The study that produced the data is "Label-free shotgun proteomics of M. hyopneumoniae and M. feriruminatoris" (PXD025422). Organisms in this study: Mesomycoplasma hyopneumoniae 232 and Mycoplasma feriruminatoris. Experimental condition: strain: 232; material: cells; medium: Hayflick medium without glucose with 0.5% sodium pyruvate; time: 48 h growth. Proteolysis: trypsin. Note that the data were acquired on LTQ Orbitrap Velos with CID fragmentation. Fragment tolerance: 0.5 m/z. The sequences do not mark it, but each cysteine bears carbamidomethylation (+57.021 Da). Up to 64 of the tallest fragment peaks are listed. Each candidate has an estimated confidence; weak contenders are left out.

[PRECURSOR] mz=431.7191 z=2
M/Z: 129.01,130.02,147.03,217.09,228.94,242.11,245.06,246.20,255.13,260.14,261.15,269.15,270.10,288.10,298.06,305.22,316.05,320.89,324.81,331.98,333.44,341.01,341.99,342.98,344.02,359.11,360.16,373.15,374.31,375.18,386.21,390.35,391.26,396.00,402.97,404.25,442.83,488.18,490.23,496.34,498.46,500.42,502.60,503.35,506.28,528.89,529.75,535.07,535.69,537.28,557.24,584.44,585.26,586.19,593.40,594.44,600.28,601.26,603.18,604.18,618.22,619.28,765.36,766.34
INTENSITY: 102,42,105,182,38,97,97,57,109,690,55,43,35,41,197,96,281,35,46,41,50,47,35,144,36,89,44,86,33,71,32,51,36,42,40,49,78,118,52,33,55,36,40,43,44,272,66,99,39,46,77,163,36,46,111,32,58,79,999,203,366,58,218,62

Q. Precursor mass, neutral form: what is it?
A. 861.424 Da, obtained as 2 × (m/z − 1.00728).

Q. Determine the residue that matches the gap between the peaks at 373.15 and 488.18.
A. Taking the difference yields 115.03, in agreement with aspartate (D), residue mass 115.03.

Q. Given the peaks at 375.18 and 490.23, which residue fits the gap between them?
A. The gap is 115.05, which matches aspartate (D), residue mass 115.03.

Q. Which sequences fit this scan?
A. PFQDDIK, probability 99%

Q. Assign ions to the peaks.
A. {"129.01": "y_1-H2O", "147.03": "y_1", "217.09": "a_2", "242.11": "y_2-H2O", "245.06": "b_2", "260.14": "y_2", "373.15": "b_3", "375.18": "y_3", "488.18": "b_4", "490.23": "y_4", "586.19": "b_5-NH3", "600.28": "y_5-H2O", "601.26": "y_5-NH3", "603.18": "b_5", "604.18": "b_5 iso1", "618.22": "y_5", "619.28": "y_5 iso1", "765.36": "y_6", "766.34": "y_6 iso1"}